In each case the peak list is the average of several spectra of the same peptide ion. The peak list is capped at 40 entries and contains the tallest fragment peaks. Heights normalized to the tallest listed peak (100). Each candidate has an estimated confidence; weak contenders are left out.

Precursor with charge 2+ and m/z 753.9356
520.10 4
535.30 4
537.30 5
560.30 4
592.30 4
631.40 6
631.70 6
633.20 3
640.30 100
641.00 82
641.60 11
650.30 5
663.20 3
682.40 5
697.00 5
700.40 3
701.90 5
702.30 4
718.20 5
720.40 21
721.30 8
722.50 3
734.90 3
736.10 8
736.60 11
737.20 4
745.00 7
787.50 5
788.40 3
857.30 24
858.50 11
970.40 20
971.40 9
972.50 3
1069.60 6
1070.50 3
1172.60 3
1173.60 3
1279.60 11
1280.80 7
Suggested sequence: NLPLVLHGASGLSTK 0.99
Monoisotopic mass: 1505.8566 Da
Share of listed intensity explained: 58%
Cleavages seen: 9 of 14
Protein match: D-tagatose-1,6-bisphosphate aldolase subunit GatY (gatY, P0C8J6)
Taxon: Escherichia coli
What each peak is:
640.30,y13^2
857.30,y9
720.40,y8
970.40,y10
1279.60,y13
971.40,y10 isotope
721.30,y8 isotope
745.00,prec-18^2
1069.60,y11
787.50,b7
537.30,b5
650.30,b6
697.00,y14^2
592.30,y6
535.30,y11^2
702.30,y8-18
1070.50,y11 isotope
663.20,y7
1172.60,b12
788.40,b7 isotope

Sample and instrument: Organism of origin: Escherichia coli. Fragmented by CID. Expect fragment mass errors of up to 0.5 m/z.